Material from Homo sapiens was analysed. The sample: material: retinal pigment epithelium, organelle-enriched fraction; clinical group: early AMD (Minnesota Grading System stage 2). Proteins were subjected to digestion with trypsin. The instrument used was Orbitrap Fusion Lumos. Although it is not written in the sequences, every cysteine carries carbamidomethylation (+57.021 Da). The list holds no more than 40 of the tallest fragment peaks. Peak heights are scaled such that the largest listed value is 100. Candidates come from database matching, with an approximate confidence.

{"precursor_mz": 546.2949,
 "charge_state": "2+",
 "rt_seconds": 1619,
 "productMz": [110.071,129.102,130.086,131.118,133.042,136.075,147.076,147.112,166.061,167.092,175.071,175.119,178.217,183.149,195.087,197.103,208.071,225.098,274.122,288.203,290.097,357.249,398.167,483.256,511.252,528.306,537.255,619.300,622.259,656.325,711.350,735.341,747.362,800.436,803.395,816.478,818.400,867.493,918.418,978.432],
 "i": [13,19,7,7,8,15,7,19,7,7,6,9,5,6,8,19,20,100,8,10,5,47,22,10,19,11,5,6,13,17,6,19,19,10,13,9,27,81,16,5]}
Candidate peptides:
1. SHPDNAIPIK (90%)
Mods: none
Molecular formula: C48H78N14O15
Precursor mass error: -1.7 ppm
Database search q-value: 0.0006
Marked peaks: {"immonium H": 110.071, "y1-H2O": 129.102, "y1-NH3": 130.086, "y1": 147.112, "a2": 197.103, "b2": 225.098, "y3": 357.249, "internal-PDNA": 398.167, "internal-PDNAI": 511.252, "b6": 622.259, "b7": 735.341, "y8": 867.493}